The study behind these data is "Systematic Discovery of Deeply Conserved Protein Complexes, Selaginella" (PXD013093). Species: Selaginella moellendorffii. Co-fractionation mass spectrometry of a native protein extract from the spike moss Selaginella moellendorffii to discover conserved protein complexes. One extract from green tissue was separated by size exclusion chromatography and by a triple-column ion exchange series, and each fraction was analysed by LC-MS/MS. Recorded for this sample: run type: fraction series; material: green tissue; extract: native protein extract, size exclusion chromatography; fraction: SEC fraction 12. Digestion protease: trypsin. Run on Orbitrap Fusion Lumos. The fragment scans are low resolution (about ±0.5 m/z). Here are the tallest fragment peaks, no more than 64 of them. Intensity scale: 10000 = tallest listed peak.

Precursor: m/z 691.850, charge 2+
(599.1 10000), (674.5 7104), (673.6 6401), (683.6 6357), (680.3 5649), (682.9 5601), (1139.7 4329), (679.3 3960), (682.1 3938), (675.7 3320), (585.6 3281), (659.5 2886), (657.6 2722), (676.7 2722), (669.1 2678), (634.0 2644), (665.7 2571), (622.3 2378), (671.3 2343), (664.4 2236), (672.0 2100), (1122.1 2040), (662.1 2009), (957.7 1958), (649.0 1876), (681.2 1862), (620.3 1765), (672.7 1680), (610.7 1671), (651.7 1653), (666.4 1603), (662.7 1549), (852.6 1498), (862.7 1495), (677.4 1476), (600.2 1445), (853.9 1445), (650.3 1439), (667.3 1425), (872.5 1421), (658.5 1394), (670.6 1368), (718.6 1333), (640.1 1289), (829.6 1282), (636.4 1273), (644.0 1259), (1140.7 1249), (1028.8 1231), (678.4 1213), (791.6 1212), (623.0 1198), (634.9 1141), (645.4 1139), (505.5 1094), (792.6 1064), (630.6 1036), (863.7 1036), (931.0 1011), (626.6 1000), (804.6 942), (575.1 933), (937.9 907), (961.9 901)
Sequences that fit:
1. DAPAAQDQASAIPK [confident, 98%]
Modifications: none; Matched intensity: 18%; Measured neutral mass: 1381.685 Da; Residues whose order the peaks leave open: D1-A2, P3-A4, D7-I12, P13-K14
Fragment annotation:
| m/z | ion |
|---|---|
| 599.1 | y12++ |
| 682.9 | precursor-H2O++ |
| 829.6 | y8 |
| 957.7 | y9 |
| 1028.8 | y10 |
| 1139.7 | b12 |
| 1140.7 | b12 isotope |